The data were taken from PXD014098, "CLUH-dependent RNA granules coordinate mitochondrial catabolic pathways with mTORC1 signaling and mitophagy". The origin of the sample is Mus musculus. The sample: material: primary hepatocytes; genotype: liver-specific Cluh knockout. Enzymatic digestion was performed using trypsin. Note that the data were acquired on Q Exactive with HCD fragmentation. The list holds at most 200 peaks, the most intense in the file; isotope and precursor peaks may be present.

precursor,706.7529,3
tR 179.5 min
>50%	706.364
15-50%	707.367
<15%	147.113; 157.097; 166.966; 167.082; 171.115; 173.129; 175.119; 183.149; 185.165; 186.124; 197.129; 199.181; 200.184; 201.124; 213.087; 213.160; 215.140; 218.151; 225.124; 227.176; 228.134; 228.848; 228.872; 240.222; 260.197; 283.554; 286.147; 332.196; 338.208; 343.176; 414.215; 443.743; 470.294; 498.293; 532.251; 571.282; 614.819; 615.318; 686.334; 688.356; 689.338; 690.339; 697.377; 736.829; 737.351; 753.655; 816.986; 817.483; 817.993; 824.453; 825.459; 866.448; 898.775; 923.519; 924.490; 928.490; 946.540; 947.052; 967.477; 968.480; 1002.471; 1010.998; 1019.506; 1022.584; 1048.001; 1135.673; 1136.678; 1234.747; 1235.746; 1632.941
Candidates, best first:
* IISATPSTIVIVVGYESLKK, highly likely, 90%
Modifications: none
Molecular formula: C98H168N22O29
Mass error: +1.0 ppm
Bond coverage: 8 of 19
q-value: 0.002
Protein: Solute carrier family 25 member 44 (Slc25a44, Q8BGF9)
Measured neutral mass: 2117.237 Da
Fragment annotation: y1 = 147.113 | internal VG = 157.097 | internal IS-CO = 173.129 | internal IV-CO = 185.165 | internal TI-H2O = 197.129 | a2 = 199.181 | a2 isotope = 200.184 | internal IS = 201.124 | internal IV = 213.160 | internal TI = 215.140 | b2 = 227.176 | internal PSTIV = 498.293 | y15 2+ = 816.986 | y15 2+ isotope = 817.483 | y7 = 824.453 | y7 isotope = 825.459 | y8 = 923.519 | y18 2+ = 946.540 | y9 = 1022.584 | y10 = 1135.673 | y10 isotope = 1136.678 | y11 = 1234.747 | y11 isotope = 1235.746 | y15 = 1632.941